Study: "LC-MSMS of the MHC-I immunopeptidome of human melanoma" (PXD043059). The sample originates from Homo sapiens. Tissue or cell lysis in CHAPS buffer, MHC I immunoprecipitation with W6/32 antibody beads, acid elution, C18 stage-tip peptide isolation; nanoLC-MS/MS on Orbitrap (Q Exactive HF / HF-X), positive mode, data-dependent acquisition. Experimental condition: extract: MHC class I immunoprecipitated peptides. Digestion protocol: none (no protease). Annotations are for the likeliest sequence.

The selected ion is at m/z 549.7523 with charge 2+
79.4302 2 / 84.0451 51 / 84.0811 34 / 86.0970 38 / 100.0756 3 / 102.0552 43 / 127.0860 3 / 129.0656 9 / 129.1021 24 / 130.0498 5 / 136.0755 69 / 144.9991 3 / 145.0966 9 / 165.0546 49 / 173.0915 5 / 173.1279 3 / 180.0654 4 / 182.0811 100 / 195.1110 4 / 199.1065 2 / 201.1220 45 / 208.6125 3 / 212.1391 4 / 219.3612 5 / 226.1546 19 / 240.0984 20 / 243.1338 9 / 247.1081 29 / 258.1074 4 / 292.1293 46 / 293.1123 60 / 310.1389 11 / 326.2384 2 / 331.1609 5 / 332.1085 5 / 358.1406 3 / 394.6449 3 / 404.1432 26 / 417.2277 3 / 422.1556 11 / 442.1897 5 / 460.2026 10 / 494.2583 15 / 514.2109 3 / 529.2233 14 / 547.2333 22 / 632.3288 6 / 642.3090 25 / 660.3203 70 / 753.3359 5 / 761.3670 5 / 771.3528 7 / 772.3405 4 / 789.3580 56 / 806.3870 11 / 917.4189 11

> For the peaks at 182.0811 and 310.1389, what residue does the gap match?
For a gap of 128.0578, the match is glutamine (Q), with residue mass 128.0586.

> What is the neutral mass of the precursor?
The calculation (m/z − 1.00728) × 2 returns 1097.490 Da.

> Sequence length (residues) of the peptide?
9 residues long.

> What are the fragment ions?
84.0451: immonium E-H2O, 84.0811: immonium K-NH3, 86.0970: immonium L/I, 102.0552: immonium E, 136.0755: immonium Y, 173.1279: int SL-CO, 182.0811: y1, 199.1065: b2-NH3, 201.1220: int SL, 240.0984: int EQ-H2O, 243.1338: int LE, 258.1074: int EQ, 292.1293: y2-H2O, 293.1123: y2-NH3, 310.1389: y2, 331.1609: b3, 332.1085: int SDE, 422.1556: y3-NH3, 442.1897: b4-H2O, 460.2026: b4, 529.2233: b5-H2O, 547.2333: b5, 642.3090: b6-H2O, 660.3203: b6, 761.3670: a7, 771.3528: b7-H2O, 772.3405: b7-NH3, 789.3580: b7, 917.4189: b8

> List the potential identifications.
KSDESLEQY
Probability: 0.99